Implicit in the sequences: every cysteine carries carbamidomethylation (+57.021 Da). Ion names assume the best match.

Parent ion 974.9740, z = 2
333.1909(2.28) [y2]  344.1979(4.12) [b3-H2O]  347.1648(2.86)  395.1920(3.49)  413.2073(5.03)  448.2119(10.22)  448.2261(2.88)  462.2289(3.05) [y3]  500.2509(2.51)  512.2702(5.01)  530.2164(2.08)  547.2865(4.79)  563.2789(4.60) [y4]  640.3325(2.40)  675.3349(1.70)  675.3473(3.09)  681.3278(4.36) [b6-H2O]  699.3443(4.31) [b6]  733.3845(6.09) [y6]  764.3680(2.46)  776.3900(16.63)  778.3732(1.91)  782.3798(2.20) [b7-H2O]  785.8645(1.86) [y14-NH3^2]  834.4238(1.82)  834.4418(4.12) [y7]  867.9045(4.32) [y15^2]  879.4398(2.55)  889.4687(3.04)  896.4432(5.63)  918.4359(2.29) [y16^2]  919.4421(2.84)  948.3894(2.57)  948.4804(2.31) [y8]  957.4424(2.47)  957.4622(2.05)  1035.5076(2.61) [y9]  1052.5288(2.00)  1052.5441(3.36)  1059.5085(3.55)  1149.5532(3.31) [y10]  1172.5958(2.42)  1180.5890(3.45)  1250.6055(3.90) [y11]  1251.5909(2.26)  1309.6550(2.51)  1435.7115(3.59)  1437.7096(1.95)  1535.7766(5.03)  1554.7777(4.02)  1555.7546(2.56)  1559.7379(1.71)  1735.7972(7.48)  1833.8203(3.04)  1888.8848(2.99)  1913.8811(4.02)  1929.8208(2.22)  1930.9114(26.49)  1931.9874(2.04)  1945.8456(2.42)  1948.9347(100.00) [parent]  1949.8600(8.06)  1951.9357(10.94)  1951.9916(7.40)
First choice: ITFSSYTNSNTGLTEWK
Confidence in the match: confident
Competing matches: nothing close
Mods: none | Elemental formula: C87H129N21O30 | Monoisotopic mass: 1947.9214 Da | Error: +6.2 ppm | Intensity explained: 43% | Bonds covered: 11 of 16 | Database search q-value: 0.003 | Order taken from the database: F3-Y6, G12-L13, W16-K17

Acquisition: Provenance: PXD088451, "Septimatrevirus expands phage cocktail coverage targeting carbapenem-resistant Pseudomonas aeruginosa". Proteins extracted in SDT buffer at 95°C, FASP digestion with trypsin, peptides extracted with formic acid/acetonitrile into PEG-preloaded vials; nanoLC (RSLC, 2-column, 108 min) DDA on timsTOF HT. The proteins had been digested by trypsin. These spectra were measured on timsTOF HT.